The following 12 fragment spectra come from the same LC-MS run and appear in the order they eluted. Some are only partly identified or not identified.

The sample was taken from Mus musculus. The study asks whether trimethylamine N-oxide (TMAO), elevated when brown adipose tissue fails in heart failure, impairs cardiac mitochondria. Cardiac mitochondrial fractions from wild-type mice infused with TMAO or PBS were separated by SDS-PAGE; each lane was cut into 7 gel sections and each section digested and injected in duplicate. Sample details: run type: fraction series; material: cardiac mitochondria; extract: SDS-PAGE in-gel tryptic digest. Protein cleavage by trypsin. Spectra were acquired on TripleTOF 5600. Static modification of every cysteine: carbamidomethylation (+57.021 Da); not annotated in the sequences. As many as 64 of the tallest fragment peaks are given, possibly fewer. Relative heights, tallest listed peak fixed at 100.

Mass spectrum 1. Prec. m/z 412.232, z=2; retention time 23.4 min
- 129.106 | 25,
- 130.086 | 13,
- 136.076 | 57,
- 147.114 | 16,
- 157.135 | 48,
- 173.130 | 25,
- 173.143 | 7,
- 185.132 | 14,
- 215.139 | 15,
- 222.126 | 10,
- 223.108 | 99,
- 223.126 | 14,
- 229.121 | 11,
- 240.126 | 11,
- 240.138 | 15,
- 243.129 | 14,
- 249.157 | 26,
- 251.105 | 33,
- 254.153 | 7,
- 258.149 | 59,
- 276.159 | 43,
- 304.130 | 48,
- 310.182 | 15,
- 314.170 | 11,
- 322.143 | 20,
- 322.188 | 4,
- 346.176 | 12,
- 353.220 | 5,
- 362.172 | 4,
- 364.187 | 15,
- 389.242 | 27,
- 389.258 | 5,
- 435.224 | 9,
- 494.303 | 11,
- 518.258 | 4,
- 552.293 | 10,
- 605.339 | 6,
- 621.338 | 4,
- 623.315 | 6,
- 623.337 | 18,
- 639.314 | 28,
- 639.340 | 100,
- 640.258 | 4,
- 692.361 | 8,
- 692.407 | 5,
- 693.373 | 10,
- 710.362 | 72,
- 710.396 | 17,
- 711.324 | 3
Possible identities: {"LASYLEK": 0.90}
Elemental formula: C38H62N8O12; Calculated monoisotopic mass: 822.4487 Da; Protein's organism: Mus musculus
Fragment annotation:
- 129.106 | 25 <?>,
- 130.086 | 13 <y1-NH3+>,
- 136.076 | 57 <Imm-Y>,
- 147.114 | 16 <y1+>,
- 157.135 | 48 <a2+>,
- 173.130 | 25 <?>,
- 173.143 | 7 <?>,
- 185.132 | 14 <b2+>,
- 215.139 | 15 <?>,
- 222.126 | 10 <?>,
- 223.108 | 99 <int(SY-CO)>,
- 223.126 | 14 <?>,
- 229.121 | 11 <?>,
- 240.126 | 11 <?>,
- 240.138 | 15 <?>,
- 243.129 | 14 <?>,
- 249.157 | 26 <?>,
- 251.105 | 33 <int(SY)>,
- 254.153 | 7 <b3-H2O+>,
- 258.149 | 59 <y2-H2O+>,
- 276.159 | 43 <y2+>,
- 304.130 | 48 <int(ASY-H2O)>,
- 310.182 | 15 <?>,
- 314.170 | 11 <?>,
- 322.143 | 20 <int(ASY)>,
- 322.188 | 4 <?>,
- 346.176 | 12 <int(SYL-H2O)>,
- 353.220 | 5 <?>,
- 362.172 | 4 <?>,
- 364.187 | 15 <int(SYL)>,
- 389.242 | 27 <y3+>,
- 389.258 | 5 <?>,
- 435.224 | 9 <b4+>,
- 494.303 | 11 <?>,
- 518.258 | 4 <?>,
- 552.293 | 10 <y4+>,
- 605.339 | 6 <?>,
- 621.338 | 4 <y5-H2O+>,
- 623.315 | 6 <?>,
- 623.337 | 18 <?>,
- 639.314 | 28 <?>,
- 639.340 | 100 <y5+>,
- 640.258 | 4 <?>,
- 692.361 | 8 <y6-H2O+>,
- 692.407 | 5 <?>,
- 693.373 | 10 <?>,
- 710.362 | 72 <y6+>,
- 710.396 | 17 <?>,
- 711.324 | 3 <?>

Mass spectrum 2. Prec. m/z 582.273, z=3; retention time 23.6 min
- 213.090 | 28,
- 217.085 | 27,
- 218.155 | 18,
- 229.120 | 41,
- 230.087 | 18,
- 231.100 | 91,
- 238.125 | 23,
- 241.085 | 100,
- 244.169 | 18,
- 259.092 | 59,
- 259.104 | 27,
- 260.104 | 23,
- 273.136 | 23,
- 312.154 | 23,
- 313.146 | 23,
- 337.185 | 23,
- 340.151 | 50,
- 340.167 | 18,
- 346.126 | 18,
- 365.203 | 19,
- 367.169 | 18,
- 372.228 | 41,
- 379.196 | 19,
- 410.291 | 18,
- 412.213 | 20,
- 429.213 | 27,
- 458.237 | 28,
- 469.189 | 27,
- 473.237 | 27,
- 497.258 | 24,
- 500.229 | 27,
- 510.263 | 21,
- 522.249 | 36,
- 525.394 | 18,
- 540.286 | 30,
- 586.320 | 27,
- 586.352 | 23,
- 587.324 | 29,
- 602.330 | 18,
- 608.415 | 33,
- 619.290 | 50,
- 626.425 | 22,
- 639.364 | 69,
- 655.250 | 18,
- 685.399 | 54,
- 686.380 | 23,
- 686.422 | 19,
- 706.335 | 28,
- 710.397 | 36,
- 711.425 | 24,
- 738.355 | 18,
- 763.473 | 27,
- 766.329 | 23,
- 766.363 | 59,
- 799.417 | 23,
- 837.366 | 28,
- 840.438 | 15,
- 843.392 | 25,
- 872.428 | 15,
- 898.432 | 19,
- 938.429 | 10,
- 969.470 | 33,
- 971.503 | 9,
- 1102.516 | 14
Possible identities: not identified

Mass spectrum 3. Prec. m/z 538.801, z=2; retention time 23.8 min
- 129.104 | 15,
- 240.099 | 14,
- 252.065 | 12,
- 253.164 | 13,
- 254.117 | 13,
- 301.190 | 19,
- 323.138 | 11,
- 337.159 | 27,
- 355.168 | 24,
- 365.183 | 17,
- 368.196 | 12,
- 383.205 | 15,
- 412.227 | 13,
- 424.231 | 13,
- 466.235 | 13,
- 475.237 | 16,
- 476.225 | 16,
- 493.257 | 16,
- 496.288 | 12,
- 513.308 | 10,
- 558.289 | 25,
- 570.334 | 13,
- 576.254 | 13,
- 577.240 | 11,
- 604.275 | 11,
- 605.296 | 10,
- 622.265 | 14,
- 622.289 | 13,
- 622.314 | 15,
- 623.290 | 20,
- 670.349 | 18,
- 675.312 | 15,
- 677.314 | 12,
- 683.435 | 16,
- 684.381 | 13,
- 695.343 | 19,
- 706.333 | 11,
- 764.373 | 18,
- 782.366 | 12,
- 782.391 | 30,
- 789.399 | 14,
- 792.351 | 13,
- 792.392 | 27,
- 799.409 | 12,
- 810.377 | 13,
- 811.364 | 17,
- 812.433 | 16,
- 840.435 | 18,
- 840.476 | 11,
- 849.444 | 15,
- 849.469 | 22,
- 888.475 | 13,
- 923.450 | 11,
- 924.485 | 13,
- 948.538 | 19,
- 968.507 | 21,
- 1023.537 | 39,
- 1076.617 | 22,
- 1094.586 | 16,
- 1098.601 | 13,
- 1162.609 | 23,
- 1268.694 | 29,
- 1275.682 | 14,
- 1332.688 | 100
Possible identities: unidentified

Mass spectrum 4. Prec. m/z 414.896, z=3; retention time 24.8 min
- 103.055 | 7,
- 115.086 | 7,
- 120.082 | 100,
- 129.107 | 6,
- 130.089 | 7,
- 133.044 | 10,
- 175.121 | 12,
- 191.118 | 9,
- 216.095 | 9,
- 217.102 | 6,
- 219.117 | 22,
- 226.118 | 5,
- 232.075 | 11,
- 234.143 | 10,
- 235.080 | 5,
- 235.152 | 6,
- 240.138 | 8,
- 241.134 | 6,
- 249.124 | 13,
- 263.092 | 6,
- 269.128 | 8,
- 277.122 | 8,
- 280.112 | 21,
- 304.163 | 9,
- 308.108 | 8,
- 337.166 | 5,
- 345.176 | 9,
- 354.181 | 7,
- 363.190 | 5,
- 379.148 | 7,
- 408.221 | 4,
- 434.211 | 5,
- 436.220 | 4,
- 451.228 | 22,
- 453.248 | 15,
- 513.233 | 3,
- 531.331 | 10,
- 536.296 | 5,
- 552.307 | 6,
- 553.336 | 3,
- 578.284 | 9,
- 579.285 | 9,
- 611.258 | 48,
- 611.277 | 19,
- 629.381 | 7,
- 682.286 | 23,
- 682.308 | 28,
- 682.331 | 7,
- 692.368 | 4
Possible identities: {"VPAANVLSQESK": 0.90}
Elemental formula: C53H91N15O19; Calculated monoisotopic mass: 1241.6616 Da; Protein's organism: Mus musculus
Fragment annotation:
- 103.055 | 7 <?>,
- 115.086 | 7 <?>,
- 120.082 | 100 <?>,
- 129.107 | 6 <?>,
- 130.089 | 7 <y1-NH3+>,
- 133.044 | 10 <?>,
- 175.121 | 12 <?>,
- 191.118 | 9 <?>,
- 216.095 | 9 <?>,
- 217.102 | 6 <?>,
- 219.117 | 22 <?>,
- 226.118 | 5 <?>,
- 232.075 | 11 <?>,
- 234.143 | 10 <y2+>,
- 235.080 | 5 <?>,
- 235.152 | 6 <?>,
- 240.138 | 8 <?>,
- 241.134 | 6 <?>,
- 249.124 | 13 <?>,
- 263.092 | 6 <?>,
- 269.128 | 8 <?>,
- 277.122 | 8 <?>,
- 280.112 | 21 <?>,
- 304.163 | 9 <?>,
- 308.108 | 8 <?>,
- 337.166 | 5 <?>,
- 345.176 | 9 <y3-H2O+>,
- 354.181 | 7 <?>,
- 363.190 | 5 <y3+>,
- 379.148 | 7 <?>,
- 408.221 | 4 <?>,
- 434.211 | 5 <?>,
- 436.220 | 4 <b5-NH3+>,
- 451.228 | 22 <?>,
- 453.248 | 15 <b5+>,
- 513.233 | 3 <?>,
- 531.331 | 10 <?>,
- 536.296 | 5 <?>,
- 552.307 | 6 <b6+>,
- 553.336 | 3 <?>,
- 578.284 | 9 <y5+>,
- 579.285 | 9 <?>,
- 611.258 | 48 <?>,
- 611.277 | 19 <?>,
- 629.381 | 7 <?>,
- 682.286 | 23 <?>,
- 682.308 | 28 <?>,
- 682.331 | 7 <?>,
- 692.368 | 4 <?>

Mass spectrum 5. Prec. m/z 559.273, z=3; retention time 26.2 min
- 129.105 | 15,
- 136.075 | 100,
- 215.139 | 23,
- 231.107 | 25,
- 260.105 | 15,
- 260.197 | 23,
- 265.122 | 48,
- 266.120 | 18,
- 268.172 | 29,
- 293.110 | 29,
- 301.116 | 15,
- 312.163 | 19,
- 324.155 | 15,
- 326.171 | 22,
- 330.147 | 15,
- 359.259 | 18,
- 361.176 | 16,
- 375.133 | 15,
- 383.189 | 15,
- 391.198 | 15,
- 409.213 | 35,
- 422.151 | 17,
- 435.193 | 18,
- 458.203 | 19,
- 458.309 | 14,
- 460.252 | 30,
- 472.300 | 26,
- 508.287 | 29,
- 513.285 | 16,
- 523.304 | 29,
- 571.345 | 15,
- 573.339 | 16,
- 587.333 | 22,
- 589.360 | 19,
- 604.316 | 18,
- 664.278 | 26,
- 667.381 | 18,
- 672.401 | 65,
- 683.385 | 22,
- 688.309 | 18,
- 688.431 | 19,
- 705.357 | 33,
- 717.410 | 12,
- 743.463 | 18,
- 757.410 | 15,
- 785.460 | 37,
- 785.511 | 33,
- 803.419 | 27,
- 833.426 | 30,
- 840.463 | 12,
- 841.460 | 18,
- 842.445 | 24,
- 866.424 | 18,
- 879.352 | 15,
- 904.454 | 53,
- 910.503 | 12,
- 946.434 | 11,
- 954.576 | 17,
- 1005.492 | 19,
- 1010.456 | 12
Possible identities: unassigned

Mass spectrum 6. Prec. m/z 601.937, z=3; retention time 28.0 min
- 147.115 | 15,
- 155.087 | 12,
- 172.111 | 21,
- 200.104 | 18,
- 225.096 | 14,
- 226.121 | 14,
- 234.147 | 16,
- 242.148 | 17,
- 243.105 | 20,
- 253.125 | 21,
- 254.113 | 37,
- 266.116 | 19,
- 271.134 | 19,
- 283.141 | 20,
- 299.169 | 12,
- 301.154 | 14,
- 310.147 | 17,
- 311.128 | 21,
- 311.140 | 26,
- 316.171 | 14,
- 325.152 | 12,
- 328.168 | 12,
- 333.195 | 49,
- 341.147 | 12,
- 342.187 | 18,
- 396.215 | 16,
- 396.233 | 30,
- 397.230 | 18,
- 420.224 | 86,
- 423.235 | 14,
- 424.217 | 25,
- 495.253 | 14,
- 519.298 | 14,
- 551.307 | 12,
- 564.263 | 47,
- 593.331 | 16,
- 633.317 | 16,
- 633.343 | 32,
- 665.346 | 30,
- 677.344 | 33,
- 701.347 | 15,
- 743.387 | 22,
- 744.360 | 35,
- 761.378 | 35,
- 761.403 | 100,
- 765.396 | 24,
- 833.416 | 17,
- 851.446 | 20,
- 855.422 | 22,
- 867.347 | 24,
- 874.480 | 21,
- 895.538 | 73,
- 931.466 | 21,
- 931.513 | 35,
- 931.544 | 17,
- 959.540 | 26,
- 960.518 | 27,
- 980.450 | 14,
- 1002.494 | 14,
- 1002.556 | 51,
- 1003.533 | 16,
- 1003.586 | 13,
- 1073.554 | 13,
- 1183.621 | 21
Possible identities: {"DPEGQPGGELM[Oxidation]LGGTDSK": 0.90}
Elemental formula: C73H118N20O31S; Calculated monoisotopic mass: 1802.7993 Da
Fragment annotation:
- 147.115 | 15 <y1+>,
- 155.087 | 12 <?>,
- 172.111 | 21 <?>,
- 200.104 | 18 <?>,
- 225.096 | 14 <?>,
- 226.121 | 14 <?>,
- 234.147 | 16 <y2+>,
- 242.148 | 17 <?>,
- 243.105 | 20 <?>,
- 253.125 | 21 <?>,
- 254.113 | 37 <?>,
- 266.116 | 19 <?>,
- 271.134 | 19 <?>,
- 283.141 | 20 <?>,
- 299.169 | 12 <?>,
- 301.154 | 14 <?>,
- 310.147 | 17 <?>,
- 311.128 | 21 <?>,
- 311.140 | 26 <?>,
- 316.171 | 14 <?>,
- 325.152 | 12 <?>,
- 328.168 | 12 <?>,
- 333.195 | 49 <?>,
- 341.147 | 12 <?>,
- 342.187 | 18 <?>,
- 396.215 | 16 <?>,
- 396.233 | 30 <?>,
- 397.230 | 18 <?>,
- 420.224 | 86 <?>,
- 423.235 | 14 <?>,
- 424.217 | 25 <?>,
- 495.253 | 14 <?>,
- 519.298 | 14 <?>,
- 551.307 | 12 <?>,
- 564.263 | 47 <y6+>,
- 593.331 | 16 <?>,
- 633.317 | 16 <?>,
- 633.343 | 32 <?>,
- 665.346 | 30 <?>,
- 677.344 | 33 <y7+>,
- 701.347 | 15 <?>,
- 743.387 | 22 <?>,
- 744.360 | 35 <?>,
- 761.378 | 35 <?>,
- 761.403 | 100 <?>,
- 765.396 | 24 <?>,
- 833.416 | 17 <?>,
- 851.446 | 20 <?>,
- 855.422 | 22 <?>,
- 867.347 | 24 <b9+>,
- 874.480 | 21 <?>,
- 895.538 | 73 <?>,
- 931.466 | 21 <?>,
- 931.513 | 35 <?>,
- 931.544 | 17 <?>,
- 959.540 | 26 <?>,
- 960.518 | 27 <?>,
- 980.450 | 14 <b10+>,
- 1002.494 | 14 <?>,
- 1002.556 | 51 <?>,
- 1003.533 | 16 <?>,
- 1003.586 | 13 <?>,
- 1073.554 | 13 <?>,
- 1183.621 | 21 <?>

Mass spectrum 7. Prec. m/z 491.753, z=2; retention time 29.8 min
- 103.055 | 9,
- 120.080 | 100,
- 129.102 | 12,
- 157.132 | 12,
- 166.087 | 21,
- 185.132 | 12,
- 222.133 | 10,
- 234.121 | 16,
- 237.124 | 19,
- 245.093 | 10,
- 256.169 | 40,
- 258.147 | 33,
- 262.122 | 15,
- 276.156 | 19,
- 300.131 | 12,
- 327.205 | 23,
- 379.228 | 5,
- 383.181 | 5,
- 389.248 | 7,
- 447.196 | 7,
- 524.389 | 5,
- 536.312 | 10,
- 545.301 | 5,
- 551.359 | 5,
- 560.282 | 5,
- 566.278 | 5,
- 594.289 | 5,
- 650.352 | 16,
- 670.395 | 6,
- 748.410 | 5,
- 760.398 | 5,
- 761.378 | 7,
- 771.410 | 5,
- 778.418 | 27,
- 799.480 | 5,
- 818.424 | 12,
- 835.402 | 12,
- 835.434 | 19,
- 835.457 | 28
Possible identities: {"FGQNFLEK": 0.99}
Elemental formula: C46H67N11O13; Calculated monoisotopic mass: 981.4920 Da; Protein's organism: Mus musculus
Fragment annotation:
- 103.055 | 9 <?>,
- 120.080 | 100 <Imm-F>,
- 129.102 | 12 <y1-H2O+>,
- 157.132 | 12 <?>,
- 166.087 | 21 <?>,
- 185.132 | 12 <?>,
- 222.133 | 10 <?>,
- 234.121 | 16 <?>,
- 237.124 | 19 <?>,
- 245.093 | 10 <?>,
- 256.169 | 40 <?>,
- 258.147 | 33 <y2-H2O+>,
- 262.122 | 15 <int(NF)>,
- 276.156 | 19 <y2+>,
- 300.131 | 12 <int(GQN)>,
- 327.205 | 23 <?>,
- 379.228 | 5 <?>,
- 383.181 | 5 <?>,
- 389.248 | 7 <?>,
- 447.196 | 7 <b4+>,
- 524.389 | 5 <?>,
- 536.312 | 10 <y4+>,
- 545.301 | 5 <?>,
- 551.359 | 5 <?>,
- 560.282 | 5 <?>,
- 566.278 | 5 <?>,
- 594.289 | 5 <?>,
- 650.352 | 16 <y5+>,
- 670.395 | 6 <?>,
- 748.410 | 5 <?>,
- 760.398 | 5 <y6-H2O+>,
- 761.378 | 7 <y6-NH3+>,
- 771.410 | 5 <?>,
- 778.418 | 27 <y6+>,
- 799.480 | 5 <?>,
- 818.424 | 12 <?>,
- 835.402 | 12 <?>,
- 835.434 | 19 <y7+>,
- 835.457 | 28 <?>

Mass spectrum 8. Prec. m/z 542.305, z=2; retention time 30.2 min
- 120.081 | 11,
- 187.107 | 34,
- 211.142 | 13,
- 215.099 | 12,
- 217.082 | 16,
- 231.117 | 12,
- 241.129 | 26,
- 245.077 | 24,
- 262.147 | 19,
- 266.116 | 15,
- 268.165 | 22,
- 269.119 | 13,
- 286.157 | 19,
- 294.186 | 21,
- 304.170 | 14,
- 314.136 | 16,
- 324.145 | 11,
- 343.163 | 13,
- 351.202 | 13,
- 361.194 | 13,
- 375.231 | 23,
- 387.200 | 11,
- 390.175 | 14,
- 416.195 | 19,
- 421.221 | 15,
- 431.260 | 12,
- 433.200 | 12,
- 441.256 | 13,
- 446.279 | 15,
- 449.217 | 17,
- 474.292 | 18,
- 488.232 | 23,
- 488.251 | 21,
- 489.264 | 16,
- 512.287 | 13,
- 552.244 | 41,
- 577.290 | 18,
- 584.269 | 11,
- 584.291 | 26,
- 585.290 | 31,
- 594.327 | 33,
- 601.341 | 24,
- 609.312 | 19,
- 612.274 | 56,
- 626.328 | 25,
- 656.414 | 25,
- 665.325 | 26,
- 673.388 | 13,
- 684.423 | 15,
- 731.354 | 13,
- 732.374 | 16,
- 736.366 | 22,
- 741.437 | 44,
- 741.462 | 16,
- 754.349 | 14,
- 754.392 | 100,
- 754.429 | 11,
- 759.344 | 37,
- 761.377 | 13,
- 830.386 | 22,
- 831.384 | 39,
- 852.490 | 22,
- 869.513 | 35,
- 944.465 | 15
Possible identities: {"DVQGPLVLDK": 0.90}
Elemental formula: C48H82N12O16; Calculated monoisotopic mass: 1082.5972 Da; Protein's organism: Mus musculus
Fragment annotation:
- 120.081 | 11 <?>,
- 187.107 | 34 <a2+>,
- 211.142 | 13 <?>,
- 215.099 | 12 <b2+>,
- 217.082 | 16 <?>,
- 231.117 | 12 <?>,
- 241.129 | 26 <?>,
- 245.077 | 24 <?>,
- 262.147 | 19 <?>,
- 266.116 | 15 <?>,
- 268.165 | 22 <?>,
- 269.119 | 13 <?>,
- 286.157 | 19 <?>,
- 294.186 | 21 <?>,
- 304.170 | 14 <?>,
- 314.136 | 16 <?>,
- 324.145 | 11 <?>,
- 343.163 | 13 <b3+>,
- 351.202 | 13 <?>,
- 361.194 | 13 <?>,
- 375.231 | 23 <y3+>,
- 387.200 | 11 <?>,
- 390.175 | 14 <?>,
- 416.195 | 19 <?>,
- 421.221 | 15 <?>,
- 431.260 | 12 <?>,
- 433.200 | 12 <?>,
- 441.256 | 13 <?>,
- 446.279 | 15 <?>,
- 449.217 | 17 <?>,
- 474.292 | 18 <y4+>,
- 488.232 | 23 <?>,
- 488.251 | 21 <?>,
- 489.264 | 16 <?>,
- 512.287 | 13 <?>,
- 552.244 | 41 <?>,
- 577.290 | 18 <?>,
- 584.269 | 11 <?>,
- 584.291 | 26 <?>,
- 585.290 | 31 <?>,
- 594.327 | 33 <?>,
- 601.341 | 24 <?>,
- 609.312 | 19 <?>,
- 612.274 | 56 <?>,
- 626.328 | 25 <?>,
- 656.414 | 25 <?>,
- 665.325 | 26 <?>,
- 673.388 | 13 <?>,
- 684.423 | 15 <y6+>,
- 731.354 | 13 <?>,
- 732.374 | 16 <?>,
- 736.366 | 22 <?>,
- 741.437 | 44 <?>,
- 741.462 | 16 <y7+>,
- 754.349 | 14 <?>,
- 754.392 | 100 <?>,
- 754.429 | 11 <?>,
- 759.344 | 37 <?>,
- 761.377 | 13 <?>,
- 830.386 | 22 <?>,
- 831.384 | 39 <?>,
- 852.490 | 22 <y8-NH3+>,
- 869.513 | 35 <y8+>,
- 944.465 | 15 <?>

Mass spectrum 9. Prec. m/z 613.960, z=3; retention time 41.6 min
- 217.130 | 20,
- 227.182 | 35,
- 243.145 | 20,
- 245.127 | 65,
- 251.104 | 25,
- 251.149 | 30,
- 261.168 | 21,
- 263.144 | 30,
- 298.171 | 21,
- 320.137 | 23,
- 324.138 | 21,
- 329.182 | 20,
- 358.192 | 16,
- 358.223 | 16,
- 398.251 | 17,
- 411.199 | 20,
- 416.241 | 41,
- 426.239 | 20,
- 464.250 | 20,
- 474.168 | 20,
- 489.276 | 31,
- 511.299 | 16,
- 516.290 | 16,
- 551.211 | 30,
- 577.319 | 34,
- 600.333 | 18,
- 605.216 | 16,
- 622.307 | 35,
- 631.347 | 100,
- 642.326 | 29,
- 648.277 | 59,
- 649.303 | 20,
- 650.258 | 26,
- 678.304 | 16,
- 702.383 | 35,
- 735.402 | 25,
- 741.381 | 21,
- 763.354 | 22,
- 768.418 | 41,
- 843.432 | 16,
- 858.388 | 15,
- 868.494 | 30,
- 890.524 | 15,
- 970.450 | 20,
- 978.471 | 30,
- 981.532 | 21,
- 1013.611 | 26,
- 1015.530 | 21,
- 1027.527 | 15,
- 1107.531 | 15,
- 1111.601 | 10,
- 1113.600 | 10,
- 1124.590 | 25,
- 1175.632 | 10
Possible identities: no confident match

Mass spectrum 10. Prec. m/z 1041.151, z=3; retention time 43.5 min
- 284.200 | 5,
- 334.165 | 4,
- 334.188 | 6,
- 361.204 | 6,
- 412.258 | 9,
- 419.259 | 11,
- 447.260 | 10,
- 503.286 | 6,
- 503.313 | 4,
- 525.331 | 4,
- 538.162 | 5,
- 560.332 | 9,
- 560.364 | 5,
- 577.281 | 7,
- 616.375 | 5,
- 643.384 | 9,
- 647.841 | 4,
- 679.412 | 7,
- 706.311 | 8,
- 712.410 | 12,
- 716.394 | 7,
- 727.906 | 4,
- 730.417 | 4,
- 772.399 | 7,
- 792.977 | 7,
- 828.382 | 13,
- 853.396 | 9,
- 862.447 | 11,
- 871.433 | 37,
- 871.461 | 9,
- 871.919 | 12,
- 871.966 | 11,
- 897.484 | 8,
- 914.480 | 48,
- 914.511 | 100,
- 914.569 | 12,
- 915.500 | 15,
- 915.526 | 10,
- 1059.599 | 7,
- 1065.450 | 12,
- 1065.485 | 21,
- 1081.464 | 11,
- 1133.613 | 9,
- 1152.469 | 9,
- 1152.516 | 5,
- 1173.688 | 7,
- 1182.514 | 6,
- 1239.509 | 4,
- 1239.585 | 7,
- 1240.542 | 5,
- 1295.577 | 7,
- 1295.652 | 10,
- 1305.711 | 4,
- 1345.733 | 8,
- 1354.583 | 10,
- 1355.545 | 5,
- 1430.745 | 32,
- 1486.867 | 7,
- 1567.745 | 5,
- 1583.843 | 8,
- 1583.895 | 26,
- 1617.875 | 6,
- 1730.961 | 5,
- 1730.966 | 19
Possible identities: {"AVLAGIYNTTELVM[Oxidation]M[Oxidation]QDSSPDFEDTWR": 0.90}
Elemental formula: C135H205N33O48S2; Calculated monoisotopic mass: 3120.4056 Da; Protein's organism: Mus musculus
Fragment annotation:
- 284.200 | 5 <b3+>,
- 334.165 | 4 <?>,
- 334.188 | 6 <?>,
- 361.204 | 6 <y2+>,
- 412.258 | 9 <b5+>,
- 419.259 | 11 <?>,
- 447.260 | 10 <?>,
- 503.286 | 6 <?>,
- 503.313 | 4 <?>,
- 525.331 | 4 <b6+>,
- 538.162 | 5 <?>,
- 560.332 | 9 <?>,
- 560.364 | 5 <?>,
- 577.281 | 7 <y4+>,
- 616.375 | 5 <?>,
- 643.384 | 9 <?>,
- 647.841 | 4 <?>,
- 679.412 | 7 <?>,
- 706.311 | 8 <y5+>,
- 712.410 | 12 <?>,
- 716.394 | 7 <?>,
- 727.906 | 4 <?>,
- 730.417 | 4 <?>,
- 772.399 | 7 <?>,
- 792.977 | 7 <?>,
- 828.382 | 13 <?>,
- 853.396 | 9 <y6+>,
- 862.447 | 11 <?>,
- 871.433 | 37 <?>,
- 871.461 | 9 <?>,
- 871.919 | 12 <?>,
- 871.966 | 11 <?>,
- 897.484 | 8 <?>,
- 914.480 | 48 <?>,
- 914.511 | 100 <?>,
- 914.569 | 12 <?>,
- 915.500 | 15 <?>,
- 915.526 | 10 <?>,
- 1059.599 | 7 <?>,
- 1065.450 | 12 <y8+>,
- 1065.485 | 21 <?>,
- 1081.464 | 11 <?>,
- 1133.613 | 9 <b11+>,
- 1152.469 | 9 <?>,
- 1152.516 | 5 <y9+>,
- 1173.688 | 7 <?>,
- 1182.514 | 6 <?>,
- 1239.509 | 4 <y10+>,
- 1239.585 | 7 <?>,
- 1240.542 | 5 <?>,
- 1295.577 | 7 <?>,
- 1295.652 | 10 <?>,
- 1305.711 | 4 <?>,
- 1345.733 | 8 <b13+>,
- 1354.583 | 10 <y11+>,
- 1355.545 | 5 <?>,
- 1430.745 | 32 <?>,
- 1486.867 | 7 <?>,
- 1567.745 | 5 <?>,
- 1583.843 | 8 <?>,
- 1583.895 | 26 <?>,
- 1617.875 | 6 <?>,
- 1730.961 | 5 <?>,
- 1730.966 | 19 <?>

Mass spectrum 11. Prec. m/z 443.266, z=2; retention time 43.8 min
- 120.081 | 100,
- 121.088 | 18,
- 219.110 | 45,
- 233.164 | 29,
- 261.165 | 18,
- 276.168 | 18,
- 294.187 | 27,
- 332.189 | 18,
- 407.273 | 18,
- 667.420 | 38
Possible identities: {"FAFLLFK": 0.95}
Elemental formula: C48H68N8O8; Calculated monoisotopic mass: 884.5160 Da; Protein's organism: Mus musculus
Fragment annotation:
- 120.081 | 100 <Imm-F>,
- 121.088 | 18 <?>,
- 219.110 | 45 <b2+>,
- 233.164 | 29 <?>,
- 261.165 | 18 <?>,
- 276.168 | 18 <y2-H2O+>,
- 294.187 | 27 <y2+>,
- 332.189 | 18 <?>,
- 407.273 | 18 <y3+>,
- 667.420 | 38 <y5+>

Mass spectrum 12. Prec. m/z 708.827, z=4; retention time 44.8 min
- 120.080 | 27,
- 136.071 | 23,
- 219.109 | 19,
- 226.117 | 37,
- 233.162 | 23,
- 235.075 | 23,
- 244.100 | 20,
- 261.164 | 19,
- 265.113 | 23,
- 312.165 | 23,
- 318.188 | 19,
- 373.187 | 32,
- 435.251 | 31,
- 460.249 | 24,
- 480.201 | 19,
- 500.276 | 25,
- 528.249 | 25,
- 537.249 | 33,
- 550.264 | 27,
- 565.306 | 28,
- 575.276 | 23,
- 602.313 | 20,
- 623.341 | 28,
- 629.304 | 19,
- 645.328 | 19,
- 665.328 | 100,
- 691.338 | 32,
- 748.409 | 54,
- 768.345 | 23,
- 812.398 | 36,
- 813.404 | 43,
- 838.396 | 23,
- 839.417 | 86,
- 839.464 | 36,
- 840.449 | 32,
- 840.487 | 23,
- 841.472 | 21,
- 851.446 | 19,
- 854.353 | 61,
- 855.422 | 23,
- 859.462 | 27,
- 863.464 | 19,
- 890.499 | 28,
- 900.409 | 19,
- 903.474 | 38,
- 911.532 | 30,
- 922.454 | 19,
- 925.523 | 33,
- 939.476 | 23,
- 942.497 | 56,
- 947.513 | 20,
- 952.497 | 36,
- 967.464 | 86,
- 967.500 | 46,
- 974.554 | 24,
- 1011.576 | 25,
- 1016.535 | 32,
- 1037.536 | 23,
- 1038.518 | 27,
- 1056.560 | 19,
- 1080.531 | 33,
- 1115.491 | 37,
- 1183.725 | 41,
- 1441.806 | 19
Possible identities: {"LDWSHNFTNMLGYTDPQFTELM[Oxidation]R": 0.60}
Fragment annotation:
- 120.080 | 27 <Imm-F>,
- 136.071 | 23 <?>,
- 219.109 | 19 <?>,
- 226.117 | 37 <?>,
- 233.162 | 23 <?>,
- 235.075 | 23 <?>,
- 244.100 | 20 <?>,
- 261.164 | 19 <?>,
- 265.113 | 23 <?>,
- 312.165 | 23 <?>,
- 318.188 | 19 <?>,
- 373.187 | 32 <?>,
- 435.251 | 31 <?>,
- 460.249 | 24 <?>,
- 480.201 | 19 <?>,
- 500.276 | 25 <?>,
- 528.249 | 25 <?>,
- 537.249 | 33 <?>,
- 550.264 | 27 <?>,
- 565.306 | 28 <?>,
- 575.276 | 23 <?>,
- 602.313 | 20 <?>,
- 623.341 | 28 <?>,
- 629.304 | 19 <?>,
- 645.328 | 19 <?>,
- 665.328 | 100 <y5+>,
- 691.338 | 32 <?>,
- 748.409 | 54 <?>,
- 768.345 | 23 <?>,
- 812.398 | 36 <y6+>,
- 813.404 | 43 <?>,
- 838.396 | 23 <?>,
- 839.417 | 86 <?>,
- 839.464 | 36 <?>,
- 840.449 | 32 <?>,
- 840.487 | 23 <?>,
- 841.472 | 21 <?>,
- 851.446 | 19 <?>,
- 854.353 | 61 <?>,
- 855.422 | 23 <?>,
- 859.462 | 27 <?>,
- 863.464 | 19 <?>,
- 890.499 | 28 <?>,
- 900.409 | 19 <b7+>,
- 903.474 | 38 <?>,
- 911.532 | 30 <?>,
- 922.454 | 19 <y7-H2O+>,
- 925.523 | 33 <?>,
- 939.476 | 23 <?>,
- 942.497 | 56 <?>,
- 947.513 | 20 <?>,
- 952.497 | 36 <?>,
- 967.464 | 86 <?>,
- 967.500 | 46 <?>,
- 974.554 | 24 <?>,
- 1011.576 | 25 <?>,
- 1016.535 | 32 <?>,
- 1037.536 | 23 <?>,
- 1038.518 | 27 <?>,
- 1056.560 | 19 <?>,
- 1080.531 | 33 <?>,
- 1115.491 | 37 <b9+>,
- 1183.725 | 41 <?>,
- 1441.806 | 19 <?>